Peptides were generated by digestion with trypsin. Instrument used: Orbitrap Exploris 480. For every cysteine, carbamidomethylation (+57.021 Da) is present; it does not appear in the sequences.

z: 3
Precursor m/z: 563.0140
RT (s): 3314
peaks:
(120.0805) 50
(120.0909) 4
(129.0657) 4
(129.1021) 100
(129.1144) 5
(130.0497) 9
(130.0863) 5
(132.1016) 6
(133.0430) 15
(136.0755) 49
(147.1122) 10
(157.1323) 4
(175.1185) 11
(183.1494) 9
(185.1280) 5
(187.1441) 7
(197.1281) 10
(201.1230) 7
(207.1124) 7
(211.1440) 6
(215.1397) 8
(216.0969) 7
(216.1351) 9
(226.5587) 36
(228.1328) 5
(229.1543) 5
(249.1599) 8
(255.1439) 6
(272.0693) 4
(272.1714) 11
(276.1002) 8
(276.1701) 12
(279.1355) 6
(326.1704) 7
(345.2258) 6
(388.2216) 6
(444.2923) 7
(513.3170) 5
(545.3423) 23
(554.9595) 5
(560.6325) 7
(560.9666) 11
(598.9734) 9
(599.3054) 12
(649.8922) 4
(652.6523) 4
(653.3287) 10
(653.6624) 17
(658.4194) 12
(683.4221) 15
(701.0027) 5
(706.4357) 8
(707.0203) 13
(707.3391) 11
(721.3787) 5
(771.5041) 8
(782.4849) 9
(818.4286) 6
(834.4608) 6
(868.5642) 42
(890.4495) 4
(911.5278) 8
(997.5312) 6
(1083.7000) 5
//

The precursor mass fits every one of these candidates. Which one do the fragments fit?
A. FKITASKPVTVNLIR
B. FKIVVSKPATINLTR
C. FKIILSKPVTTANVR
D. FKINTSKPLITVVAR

D. Count the b and y ions that match: 4 for A, 4 for B, 4 for C and 11 for D.

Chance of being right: 99%
Ions assigned: 120.0805: immonium F; 868.5642: y8; 545.3423: y5; 658.4194: y6; 276.1701: b2; 175.1185: y1; 706.4357: y13^2; 771.5041: y7; 444.2923: y4; 345.2258: y3; 129.1144: immonium R; 1083.7000: y10; 649.8922: y12^2